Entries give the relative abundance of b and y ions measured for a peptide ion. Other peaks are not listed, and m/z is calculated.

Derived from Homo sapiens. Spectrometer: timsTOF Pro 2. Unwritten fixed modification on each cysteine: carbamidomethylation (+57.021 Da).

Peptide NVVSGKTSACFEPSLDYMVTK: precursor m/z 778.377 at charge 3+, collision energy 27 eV
214.119(4921) (b2)
313.187(3510) (b3)
527.268(5517) (y9++)
576.279(2695) (b11++)
591.789(5864) (y10++)
640.801(8681) (b12++)
641.333(596) (y5)
756.360(3418) (y6)
773.415(1629) (b8)
824.373(3762) (y14++)
869.444(3291) (y7)
967.455(282) (y17++)
1004.483(2507) (b10)
1010.971(4733) (y18++)
1053.529(9999) (y9)
1060.506(3667) (y19++)
1094.008(3010) (b20++)
1280.594(2445) (b12)

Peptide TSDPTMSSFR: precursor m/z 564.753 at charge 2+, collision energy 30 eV
322.187(5805) (y2)
409.219(726) (y3)
496.251(4597) (y4)
627.292(6772) (y5)
728.340(7016) (y6)
825.392(9999) (y7)
940.419(5161) (y8)

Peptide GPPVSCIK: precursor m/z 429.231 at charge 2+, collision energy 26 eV
260.197(5737) (y2)
420.228(9740) (y3)
507.260(6347) (y4)
606.328(9042) (y5)
703.381(9999) (y6)

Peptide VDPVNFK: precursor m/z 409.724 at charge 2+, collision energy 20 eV
215.103(417) (b2)
294.181(388) (y2)
408.224(465) (y3)
411.224(359) (b4)
507.293(523) (y4)
604.345(9999) (y5)
719.372(2639) (y6)

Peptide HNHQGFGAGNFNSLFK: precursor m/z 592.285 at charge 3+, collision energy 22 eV
361.162(9037) (b6++)
389.673(9999) (b7++)
453.702(7006) (b9++)
517.227(3672) (b4)
608.340(7455) (y5)
629.814(6498) (y12++)
721.316(4858) (b6)
755.409(9096) (y6)
778.338(8022) (b7)
849.375(4575) (b8)
869.452(4858) (y7)
926.473(5707) (y8)
997.510(5366) (y9)
1020.439(5707) (b10)
1054.532(6723) (y10)

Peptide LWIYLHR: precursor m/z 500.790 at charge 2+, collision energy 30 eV
300.171(7929) (b2)
413.255(4826) (b3)
425.262(7587) (y3)
576.318(7153) (b4)
588.325(8534) (y4)
701.409(9999) (y5)
887.489(4826) (y6)

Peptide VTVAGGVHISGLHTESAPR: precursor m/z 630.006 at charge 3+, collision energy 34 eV
399.199(3581) (y7++)
430.241(4729) (y4)
527.767(8241) (y10++)
559.283(6147) (y5)
584.309(9794) (y11++)
652.839(8515) (y12++)
660.331(4865) (y6)
721.399(8578) (b8)
730.884(6015) (y14++)
759.395(6957) (y15++)
794.913(9999) (y16++)
797.390(4392) (y7)
844.447(6689) (y17++)
894.971(5810) (y18++)
967.496(3513) (y9)
978.537(5810) (b11)
1054.528(6889) (y10)
1167.612(6352) (y11)
1304.671(3310) (y12)